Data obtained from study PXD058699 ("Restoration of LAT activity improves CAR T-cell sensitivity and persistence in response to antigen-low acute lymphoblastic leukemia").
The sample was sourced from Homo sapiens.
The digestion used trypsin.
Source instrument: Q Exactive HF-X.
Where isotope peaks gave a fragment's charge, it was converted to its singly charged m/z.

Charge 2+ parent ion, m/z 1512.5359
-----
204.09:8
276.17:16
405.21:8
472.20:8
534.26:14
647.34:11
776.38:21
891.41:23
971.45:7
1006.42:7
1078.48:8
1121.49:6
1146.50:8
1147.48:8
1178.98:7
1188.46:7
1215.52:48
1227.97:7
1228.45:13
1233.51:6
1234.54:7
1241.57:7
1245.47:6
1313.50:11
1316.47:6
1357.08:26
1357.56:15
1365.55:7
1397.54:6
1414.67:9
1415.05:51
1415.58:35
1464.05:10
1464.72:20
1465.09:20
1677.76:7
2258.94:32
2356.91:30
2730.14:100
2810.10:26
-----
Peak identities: 276.17 = y2 +TR, 405.21 = y3 +E, 534.26 = y4 +E, 647.34 = y5 +I, 776.38 = y6 +E, 891.41 = y7 +D, 1006.42 = y8 +D, 472.20 = b4, 1146.50 = y10-H3PO4, 1313.50 = y11-H3PO4
Call: VEENPDADS(+79.97)DFDAKS(+79.97)S(+79.97)ADDEIEETR, 70%
Measured neutral mass: 3023.057 Da